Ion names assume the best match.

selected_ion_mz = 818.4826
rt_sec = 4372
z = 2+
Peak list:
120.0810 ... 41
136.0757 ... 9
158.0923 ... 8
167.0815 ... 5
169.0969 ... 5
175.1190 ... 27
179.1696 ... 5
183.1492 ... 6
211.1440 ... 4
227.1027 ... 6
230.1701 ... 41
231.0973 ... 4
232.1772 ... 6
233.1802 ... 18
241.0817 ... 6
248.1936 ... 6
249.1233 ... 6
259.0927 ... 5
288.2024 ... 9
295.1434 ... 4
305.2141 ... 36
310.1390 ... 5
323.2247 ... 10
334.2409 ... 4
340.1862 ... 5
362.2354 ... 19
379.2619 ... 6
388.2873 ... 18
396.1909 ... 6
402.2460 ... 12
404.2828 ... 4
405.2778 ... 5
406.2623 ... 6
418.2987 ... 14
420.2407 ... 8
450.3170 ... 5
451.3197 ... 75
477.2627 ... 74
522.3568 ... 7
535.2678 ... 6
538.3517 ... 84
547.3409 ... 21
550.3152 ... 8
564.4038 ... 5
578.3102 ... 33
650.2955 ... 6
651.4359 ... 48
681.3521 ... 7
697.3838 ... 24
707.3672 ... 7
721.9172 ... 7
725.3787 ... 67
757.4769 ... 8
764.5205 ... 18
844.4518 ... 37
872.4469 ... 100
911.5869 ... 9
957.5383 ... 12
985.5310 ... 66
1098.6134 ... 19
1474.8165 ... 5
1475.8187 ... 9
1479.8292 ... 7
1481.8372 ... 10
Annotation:
- y1 +K[+304.2071], 451.32
- y2 +S, 538.35
- y3 +I, 651.44
- y4 +I, 764.52
- y5 +F, 911.59
- b1 +[+304.2071]-G, 362.24
- b2 +D, 477.26
- b3 +T, 578.31
- b4 +F, 725.38
- b5 +F, 872.45
- b6 +I, 985.53
- b7 +I, 1098.61
- b4-H2O, 707.37
- a1, 334.24
- a3, 550.32
- a4, 697.38
- a5, 844.45
- a6, 957.54
- int. TF, 249.12
- int. FF, 295.14
- int. TFF, 396.19
- imm. F, 120.08
- whole tag, 305.21
Likeliest peptide: [+304.2071]-GDTFFIISK[+304.2071]
Confidence: 99%
Mods: a TMTpro tag on the N-terminus and a TMTpro tag on K9
Calculated mass: 1634.9529 Da
Cleavages seen: 8 of 8
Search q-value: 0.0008
Order taken from the database: none

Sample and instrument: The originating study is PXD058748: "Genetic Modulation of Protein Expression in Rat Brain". Taxon: Rattus norvegicus. Recorded for this sample: material: whole brain. Proteins were proteolysed with trypsin. Spectra were acquired by HCD fragmentation; the instrument was Orbitrap Fusion.